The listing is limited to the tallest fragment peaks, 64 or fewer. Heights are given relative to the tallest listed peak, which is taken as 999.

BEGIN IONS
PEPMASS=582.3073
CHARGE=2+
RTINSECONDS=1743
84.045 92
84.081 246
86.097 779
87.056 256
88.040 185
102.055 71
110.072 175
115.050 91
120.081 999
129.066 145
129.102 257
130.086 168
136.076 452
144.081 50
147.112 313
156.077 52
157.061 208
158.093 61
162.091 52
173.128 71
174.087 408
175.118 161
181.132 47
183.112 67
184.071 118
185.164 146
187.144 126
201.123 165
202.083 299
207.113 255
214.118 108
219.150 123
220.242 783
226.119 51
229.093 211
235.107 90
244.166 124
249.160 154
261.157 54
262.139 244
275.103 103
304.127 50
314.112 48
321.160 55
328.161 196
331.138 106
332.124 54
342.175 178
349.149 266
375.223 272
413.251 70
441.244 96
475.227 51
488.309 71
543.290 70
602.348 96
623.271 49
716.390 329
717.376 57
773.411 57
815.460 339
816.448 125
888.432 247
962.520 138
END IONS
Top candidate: NSFVNNILDK (confidence 99%)
Formula: C51H82N14O17; Monoisotopic mass: 1162.5982 Da; Error: +1.6 ppm; Share of listed intensity explained: 62%; Cleavages seen: 8 of 9; Protein match: CPSF (Cleavage and polyadenylation specific factor), subunit A, putative (PF3D7_0317700, O77380); Residues: 588-597; Taxon: Plasmodium falciparum; Residues whose order the peaks leave open: N1-S2
Ion assignments: immonium K-NH3 84.081 | immonium L/I 86.097 | a(1) 87.056 | immonium D 88.040 | immonium F 120.081 | y(1)-H2O 129.102 | y(1)-NH3 130.086 | y(1) 147.112 | a(2) 174.087 | b(2)-H2O 184.071 | b(2) 202.083 | internal SF-CO 207.113 | internal VN 214.118 | internal NN 229.093 | internal SF 235.107 | y(2) 262.139 | internal VNN 328.161 | b(3)-H2O 331.138 | b(3)-NH3 332.124 | internal NNI 342.175 | b(3) 349.149 | y(3) 375.223 | internal VNNI 441.244 | internal FVNN 475.227 | y(4) 488.309 | y(5) 602.348 | y(6) 716.390 | y(7) 815.460 | y(8) 962.520

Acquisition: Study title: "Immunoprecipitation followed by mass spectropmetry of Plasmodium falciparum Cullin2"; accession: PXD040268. Biological source: Plasmodium falciparum 3D7. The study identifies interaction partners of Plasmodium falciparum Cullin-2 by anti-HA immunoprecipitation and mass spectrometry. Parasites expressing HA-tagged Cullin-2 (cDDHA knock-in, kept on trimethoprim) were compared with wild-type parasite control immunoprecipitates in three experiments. Sample conditions: material: asexual blood-stage parasites (saponin-isolated); genotype: PfCullin-2-cDDHA knock-in (HA-tagged); treatment: bait PfCullin-2-HA; extract: anti-HA immunoprecipitate. Digestion protease: trypsin. Acquired on Q Exactive HF with HCD.